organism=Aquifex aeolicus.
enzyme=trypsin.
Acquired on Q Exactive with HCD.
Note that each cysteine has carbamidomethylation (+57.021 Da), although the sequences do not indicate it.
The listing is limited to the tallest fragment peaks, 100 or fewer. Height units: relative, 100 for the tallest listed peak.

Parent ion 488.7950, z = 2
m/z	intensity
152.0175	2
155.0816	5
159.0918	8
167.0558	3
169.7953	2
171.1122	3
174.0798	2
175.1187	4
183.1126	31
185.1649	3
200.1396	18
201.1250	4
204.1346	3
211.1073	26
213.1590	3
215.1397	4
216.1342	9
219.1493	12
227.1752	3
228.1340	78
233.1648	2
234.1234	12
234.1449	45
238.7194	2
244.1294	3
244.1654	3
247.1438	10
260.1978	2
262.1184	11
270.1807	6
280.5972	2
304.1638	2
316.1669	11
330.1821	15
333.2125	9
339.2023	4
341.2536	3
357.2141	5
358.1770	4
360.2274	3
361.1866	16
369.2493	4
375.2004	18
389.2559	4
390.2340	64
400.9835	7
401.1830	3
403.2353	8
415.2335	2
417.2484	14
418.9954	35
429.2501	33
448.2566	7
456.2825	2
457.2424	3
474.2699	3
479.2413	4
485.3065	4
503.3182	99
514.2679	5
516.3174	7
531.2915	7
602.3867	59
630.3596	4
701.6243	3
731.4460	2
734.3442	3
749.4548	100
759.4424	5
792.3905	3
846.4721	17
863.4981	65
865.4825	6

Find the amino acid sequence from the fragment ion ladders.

The precursor has m/z 488.7950 and charge 2+, which gives a neutral mass of 975.575 Da.

Reading from the C-terminal end, the y series starts at water plus a proton (19.018):
y2 234.1449: +215.1271 = a gap that may be K + S (this step gives no order)
y3 333.2125: +99.0676 = V
y4 390.2340: +57.0215 = G
y5 503.3182: +113.0842 = L/I
y6 602.3867: +99.0685 = V
y7 749.4548: +147.0681 = F
y8 863.4981: +114.0433 = N
What remains between the final y ion and the whole peptide (MH+)? 113.08 = L/I

Starting from a proton (1.007), the b series reads from the N-terminus:
b2 228.1340: +227.1267 = a gap that may be A + R, or L/I + N, or Q + V (this step gives no order)
b3 375.2004: +147.0664 = F
b4 474.2699: +99.0695 = V

These steps get as far as LNFVLGV[215.1271 Da], leaving the gaps open. Mass does not tell L from I, so L stands for either.

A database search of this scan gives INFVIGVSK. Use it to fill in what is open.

215.1271 Da is SK, whose residues add up to 215.127.
The whole peptide comes to 975.575 Da, against 975.575 measured.

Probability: 0.99
Peak labels: 171.11 internal IG, 185.16 internal VI-CO, 200.14 a2, 211.11 b2-NH3, 213.16 internal VI, 216.13 y2-H2O, 219.15 internal FV-CO, 228.13 b2, 234.12 internal NF-CO, 234.14 y2, 244.13 internal GVS, 247.14 internal FV, 262.12 internal NF, 270.18 internal VIG, 333.21 y3, 357.21 internal IGVS, 358.18 b3-NH3, 360.23 internal FVI, 361.19 internal NFV, 369.25 internal VIGV, 375.20 b3, 390.23 y4, 417.25 internal FVIG, 457.24 b4-NH3, 474.27 b4, 485.31 y5-H2O, 503.32 y5, 602.39 y6, 731.45 y7-H2O, 749.45 y7, 846.47 y8-NH3, 863.50 y8